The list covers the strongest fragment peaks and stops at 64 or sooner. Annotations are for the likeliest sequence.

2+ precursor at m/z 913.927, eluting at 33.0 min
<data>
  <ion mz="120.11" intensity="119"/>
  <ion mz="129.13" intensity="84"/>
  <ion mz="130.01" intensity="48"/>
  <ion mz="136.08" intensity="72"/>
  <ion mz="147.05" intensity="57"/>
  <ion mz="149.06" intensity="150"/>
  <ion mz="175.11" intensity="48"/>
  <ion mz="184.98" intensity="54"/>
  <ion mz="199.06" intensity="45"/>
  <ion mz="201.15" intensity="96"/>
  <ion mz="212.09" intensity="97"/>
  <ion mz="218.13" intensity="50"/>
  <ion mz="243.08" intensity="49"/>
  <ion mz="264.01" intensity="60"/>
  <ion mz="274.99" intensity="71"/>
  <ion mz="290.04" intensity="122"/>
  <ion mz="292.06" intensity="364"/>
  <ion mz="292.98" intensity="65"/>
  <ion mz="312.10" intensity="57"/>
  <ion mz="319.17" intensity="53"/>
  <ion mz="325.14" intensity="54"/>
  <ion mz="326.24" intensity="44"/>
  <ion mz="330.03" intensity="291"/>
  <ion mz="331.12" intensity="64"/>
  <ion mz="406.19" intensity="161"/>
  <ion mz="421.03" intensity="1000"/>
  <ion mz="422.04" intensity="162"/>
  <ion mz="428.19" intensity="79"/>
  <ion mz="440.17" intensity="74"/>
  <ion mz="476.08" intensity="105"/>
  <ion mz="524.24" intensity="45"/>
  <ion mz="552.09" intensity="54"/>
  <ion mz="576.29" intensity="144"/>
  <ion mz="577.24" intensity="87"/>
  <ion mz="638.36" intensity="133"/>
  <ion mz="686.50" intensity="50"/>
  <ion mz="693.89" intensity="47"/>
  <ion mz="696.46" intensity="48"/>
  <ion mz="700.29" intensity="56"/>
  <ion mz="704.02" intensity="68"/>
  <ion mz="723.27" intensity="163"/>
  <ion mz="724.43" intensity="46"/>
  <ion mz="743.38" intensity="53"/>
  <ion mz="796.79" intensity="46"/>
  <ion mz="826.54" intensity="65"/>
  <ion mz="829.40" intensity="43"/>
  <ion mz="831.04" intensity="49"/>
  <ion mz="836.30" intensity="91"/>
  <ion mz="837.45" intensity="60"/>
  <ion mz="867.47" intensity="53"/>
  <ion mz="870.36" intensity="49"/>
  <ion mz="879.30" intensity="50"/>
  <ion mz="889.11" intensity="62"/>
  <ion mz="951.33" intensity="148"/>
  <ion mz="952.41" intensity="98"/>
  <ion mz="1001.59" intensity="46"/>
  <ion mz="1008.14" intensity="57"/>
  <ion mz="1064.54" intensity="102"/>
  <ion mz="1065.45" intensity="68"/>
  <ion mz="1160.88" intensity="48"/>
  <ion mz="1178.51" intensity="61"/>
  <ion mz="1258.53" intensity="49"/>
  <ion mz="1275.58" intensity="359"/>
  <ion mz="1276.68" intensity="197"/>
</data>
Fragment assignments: {"y1": 147.05, "y2": 218.13, "y3": 319.17, "y4": 406.19, "y6": 576.29, "y7": 723.27, "y8": 836.30, "y9": 951.33, "y9^2": 476.08, "y10": 1064.54, "y11": 1178.51, "y12": 1275.58, "y12^2": 638.36, "b2": 292.06, "b3": 421.03, "b4": 552.09, "y1-18": 129.13, "y12-17": 1258.53, "b2-17": 274.99, "a2": 264.01, "Imm-F": 120.11, "b3+i": 422.04, "y7+i": 724.43, "y8+i": 837.45, "y9+i": 952.41, "y10+i": 1065.45, "y12+i": 1276.68}
ID: MC(+57.02)EMPNLDIFGISTAK (prob. 0.99)
Modified residues: carbamidomethylation on C2 | Monoisotopic mass: 1825.8413 Da | Share of listed intensity explained: 62% | From protein: SAGA-associated factor 11 homolog (Sgf11, Q9VVR6) | Residues: 86-101 | Precursor neutral mass: 1825.839 Da | Residues the ladder does not order: M1-C2, G11-I12

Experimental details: The study's record names Drosophila melanogaster and Homo sapiens. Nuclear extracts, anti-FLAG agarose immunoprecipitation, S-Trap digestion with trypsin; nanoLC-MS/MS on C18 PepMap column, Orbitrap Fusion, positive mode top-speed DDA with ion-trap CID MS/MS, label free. Proteins were cut into peptides with trypsin. Instrument = Orbitrap Fusion. Fragments were measured at unit resolution, so match them within 0.5 m/z.